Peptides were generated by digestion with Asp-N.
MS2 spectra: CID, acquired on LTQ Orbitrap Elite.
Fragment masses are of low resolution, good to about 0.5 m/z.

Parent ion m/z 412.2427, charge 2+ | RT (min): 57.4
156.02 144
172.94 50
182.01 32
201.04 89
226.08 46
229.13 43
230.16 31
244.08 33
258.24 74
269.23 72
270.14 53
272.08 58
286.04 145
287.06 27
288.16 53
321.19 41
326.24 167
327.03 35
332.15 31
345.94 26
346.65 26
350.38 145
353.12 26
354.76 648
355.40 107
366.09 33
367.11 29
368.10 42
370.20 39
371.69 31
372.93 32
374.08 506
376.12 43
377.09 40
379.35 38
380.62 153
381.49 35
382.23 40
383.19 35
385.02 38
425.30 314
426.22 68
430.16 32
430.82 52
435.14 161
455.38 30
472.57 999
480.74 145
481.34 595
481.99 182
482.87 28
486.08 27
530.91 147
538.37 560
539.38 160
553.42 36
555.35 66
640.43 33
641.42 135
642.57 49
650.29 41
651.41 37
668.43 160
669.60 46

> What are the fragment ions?
156.02 -> y1 +H, 269.23 -> y2 +I, 425.30 -> y3 +R, 538.37 -> y4 +I, 354.76 -> y6²⁺ +GL, 286.04 -> b3 +DGL, 555.35 -> b5 +IR, 668.43 -> b6 +I, 258.24 -> a3, 426.22 -> y3 M+1, 539.38 -> y4 M+1, 669.60 -> b6 M+1

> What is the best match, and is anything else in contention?
DGLIRIH
Est. probability: 99%

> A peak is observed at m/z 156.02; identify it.
For m/z 156.02, the assignment is y1: the last residue (H), charge 1+.

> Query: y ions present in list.
y1, y2, y3, y4 and y6.

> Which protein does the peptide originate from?
Probable CAAX prenyl protease 1 (SPAC3H1.05, Q10071), residues 429 to 435; the same sequence is also encoded elsewhere (other genes: 1).